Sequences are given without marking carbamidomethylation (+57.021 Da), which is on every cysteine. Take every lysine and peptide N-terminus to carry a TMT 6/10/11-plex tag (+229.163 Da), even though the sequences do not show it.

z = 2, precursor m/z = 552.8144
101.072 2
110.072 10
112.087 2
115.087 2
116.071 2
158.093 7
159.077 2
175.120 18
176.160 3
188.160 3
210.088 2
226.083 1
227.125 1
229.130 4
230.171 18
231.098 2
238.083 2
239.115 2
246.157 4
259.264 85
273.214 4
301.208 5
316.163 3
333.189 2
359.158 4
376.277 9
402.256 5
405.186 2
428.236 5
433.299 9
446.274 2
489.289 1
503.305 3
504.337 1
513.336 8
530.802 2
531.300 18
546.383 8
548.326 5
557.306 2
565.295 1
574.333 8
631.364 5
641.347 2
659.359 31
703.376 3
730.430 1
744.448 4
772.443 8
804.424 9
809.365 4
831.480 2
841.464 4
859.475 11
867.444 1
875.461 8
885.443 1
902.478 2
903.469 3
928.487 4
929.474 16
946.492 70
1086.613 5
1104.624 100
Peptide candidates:
  ATEQLSAR, probability 0.99
Precursor mass error: +0.4 ppm; Bonds covered: 7 of 7; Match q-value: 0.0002; Species: Bacillus subtilis; Neutral mass: 1103.614 Da; Order not shown by the fragments: none
Ion assignments: [(1104.624, "p"), (659.359, "b4"), (230.171, "whole tag"), (531.300, "b3"), (175.120, "y1"), (859.475, "b6"), (804.424, "y7"), (772.443, "b5"), (574.333, "y5"), (158.093, "y1-NH3"), (301.208, "b1"), (631.364, "a4"), (402.256, "b2"), (841.464, "b6-H2O"), (246.157, "y2"), (229.130, "y2-NH3"), (273.214, "a1"), (744.448, "a5"), (359.158, "internal TEQ"), (503.305, "a3"), (316.163, "y3-NH3"), (703.376, "y6"), (333.189, "y3"), (101.072, "imm Q"), (831.480, "a6"), (112.087, "imm R-NH3"), (446.274, "y4"), (557.306, "y5-NH3"), (641.347, "b4-H2O")]

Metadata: The specimen is from Bacillus subtilis PY79. Sample conditions: strain: PY79; material: mature spores; extract: high pH reversed-phase peptide fraction; fraction: 1. Protease for the digest: trypsin. Instrument of acquisition: Orbitrap Fusion.